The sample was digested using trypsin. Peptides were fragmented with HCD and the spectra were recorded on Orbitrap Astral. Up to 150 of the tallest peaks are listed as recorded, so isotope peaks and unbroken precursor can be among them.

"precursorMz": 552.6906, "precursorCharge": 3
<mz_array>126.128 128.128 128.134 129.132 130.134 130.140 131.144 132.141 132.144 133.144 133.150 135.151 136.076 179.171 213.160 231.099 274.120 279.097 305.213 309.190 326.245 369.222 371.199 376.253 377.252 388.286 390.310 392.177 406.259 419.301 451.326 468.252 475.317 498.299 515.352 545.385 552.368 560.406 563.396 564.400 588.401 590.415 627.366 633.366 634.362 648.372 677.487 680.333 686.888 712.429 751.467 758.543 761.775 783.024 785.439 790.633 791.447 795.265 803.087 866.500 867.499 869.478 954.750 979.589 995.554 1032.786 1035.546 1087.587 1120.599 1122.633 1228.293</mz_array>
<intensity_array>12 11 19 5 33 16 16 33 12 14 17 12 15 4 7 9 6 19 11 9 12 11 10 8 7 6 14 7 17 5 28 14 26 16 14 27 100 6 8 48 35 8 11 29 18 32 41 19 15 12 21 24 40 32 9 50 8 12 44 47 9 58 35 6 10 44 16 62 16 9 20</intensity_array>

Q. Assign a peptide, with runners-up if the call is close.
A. [TMTpro]-LGVYELLLK[TMTpro], probability 98%

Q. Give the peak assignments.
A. 451.326 y(1) | 564.400 y(2) | 677.487 y(3) | 475.317 b(2) | 866.500 b(5) | 979.589 b(6) | 390.310 a(1) | 136.076 immonium Y | 305.213 tag ion | 126.128 reporter | 128.128 reporter | 128.134 reporter | 129.132 reporter | 130.134 reporter | 130.140 reporter | 131.144 reporter | 132.141 reporter | 132.144 reporter | 133.144 reporter | 133.150 reporter | 135.151 reporter | 867.499 b(5) 13C

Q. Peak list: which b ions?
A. b2, b5 and b6.